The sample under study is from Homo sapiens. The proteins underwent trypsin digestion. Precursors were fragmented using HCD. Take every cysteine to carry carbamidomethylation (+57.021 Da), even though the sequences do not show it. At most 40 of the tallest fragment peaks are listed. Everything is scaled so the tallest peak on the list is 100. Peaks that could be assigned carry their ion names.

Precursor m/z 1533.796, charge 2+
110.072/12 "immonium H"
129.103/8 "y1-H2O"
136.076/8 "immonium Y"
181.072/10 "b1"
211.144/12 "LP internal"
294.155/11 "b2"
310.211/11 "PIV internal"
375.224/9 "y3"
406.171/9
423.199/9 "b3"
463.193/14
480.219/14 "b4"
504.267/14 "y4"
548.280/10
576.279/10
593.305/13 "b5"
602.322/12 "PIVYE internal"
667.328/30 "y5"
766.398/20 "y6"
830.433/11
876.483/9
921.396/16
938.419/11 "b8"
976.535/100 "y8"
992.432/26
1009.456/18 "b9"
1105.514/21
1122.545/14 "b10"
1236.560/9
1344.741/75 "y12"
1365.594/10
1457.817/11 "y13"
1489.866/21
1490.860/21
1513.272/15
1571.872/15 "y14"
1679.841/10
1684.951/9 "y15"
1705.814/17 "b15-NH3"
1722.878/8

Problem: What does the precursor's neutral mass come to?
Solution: Multiplying (m/z − 1.00728) by 2 gives a neutral mass of 3065.577 Da.

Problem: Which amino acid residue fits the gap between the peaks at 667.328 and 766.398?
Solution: Subtraction gives 99.070, which matches the residue mass of valine (V) (99.068).

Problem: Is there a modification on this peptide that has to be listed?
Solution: Affirmative: carbamylation on the N-terminus.

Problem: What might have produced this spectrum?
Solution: (carb)-HLEGLSEEAIMELNLPTGIPIVYELDK
Certainty: 0.99

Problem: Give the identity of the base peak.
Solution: You are looking at y8 at m/z 976.535, which corresponds to the last 8 residues (PIVYELDK), charge 1+.

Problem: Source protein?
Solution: Phosphoglycerate mutase 1 (PGAM1, P18669), residues 196 to 222.

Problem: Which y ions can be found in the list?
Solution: y3, y4, y5, y6, y8, y12, y13, y14 and y15.